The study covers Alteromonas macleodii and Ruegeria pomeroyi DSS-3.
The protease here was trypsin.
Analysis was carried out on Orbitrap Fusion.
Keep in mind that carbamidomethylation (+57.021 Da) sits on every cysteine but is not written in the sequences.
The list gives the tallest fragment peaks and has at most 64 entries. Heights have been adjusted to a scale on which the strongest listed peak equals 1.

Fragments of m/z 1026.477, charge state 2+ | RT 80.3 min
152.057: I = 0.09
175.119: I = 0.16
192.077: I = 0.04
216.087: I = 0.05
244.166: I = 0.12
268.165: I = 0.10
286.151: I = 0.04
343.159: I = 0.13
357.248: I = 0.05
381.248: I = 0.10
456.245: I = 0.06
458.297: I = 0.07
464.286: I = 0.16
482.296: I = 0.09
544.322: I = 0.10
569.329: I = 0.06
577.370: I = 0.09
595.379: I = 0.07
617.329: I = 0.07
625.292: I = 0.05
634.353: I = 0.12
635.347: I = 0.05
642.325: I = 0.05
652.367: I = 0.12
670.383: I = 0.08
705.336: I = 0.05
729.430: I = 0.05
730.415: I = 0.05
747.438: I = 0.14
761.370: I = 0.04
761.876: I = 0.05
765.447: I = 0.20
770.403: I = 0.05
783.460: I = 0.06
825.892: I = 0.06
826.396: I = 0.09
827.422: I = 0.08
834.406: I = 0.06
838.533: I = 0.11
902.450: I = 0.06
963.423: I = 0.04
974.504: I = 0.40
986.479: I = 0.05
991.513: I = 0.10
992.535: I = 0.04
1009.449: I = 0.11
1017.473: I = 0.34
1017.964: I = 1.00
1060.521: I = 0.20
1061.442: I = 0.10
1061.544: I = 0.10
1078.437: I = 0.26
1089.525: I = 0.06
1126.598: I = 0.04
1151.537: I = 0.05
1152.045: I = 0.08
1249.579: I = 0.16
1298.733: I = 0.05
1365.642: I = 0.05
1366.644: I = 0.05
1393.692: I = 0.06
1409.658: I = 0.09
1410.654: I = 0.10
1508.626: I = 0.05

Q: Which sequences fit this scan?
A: QGSEERFEDFGPELQQR
Confidence: 0.99

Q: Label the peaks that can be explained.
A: 175.119: y1 | 544.322: y4 | 770.403: y6 | 827.422: y7 | 974.504: y8 | 1089.525: y9 | 1365.642: y11 | 761.370: y12++ | 825.892: y13++ | 963.423: b8 | 1078.437: b9 | 1508.626: b13 | 286.151: y2-NH3 | 1017.473: parent-H2O++ | 1017.964: parent-NH3++ | 761.876: y12++ 13C | 826.396: y13++ 13C | 1366.644: y11 13C

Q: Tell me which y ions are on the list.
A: y1, y4, y6, y7, y8, y9, y11, y12 and y13.

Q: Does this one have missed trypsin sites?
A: Yes; the enzyme missed 1, after R6.

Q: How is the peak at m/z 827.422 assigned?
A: At m/z 827.422 the ion is y7, which denotes the last 7 residues (GPELQQR), charge 1+.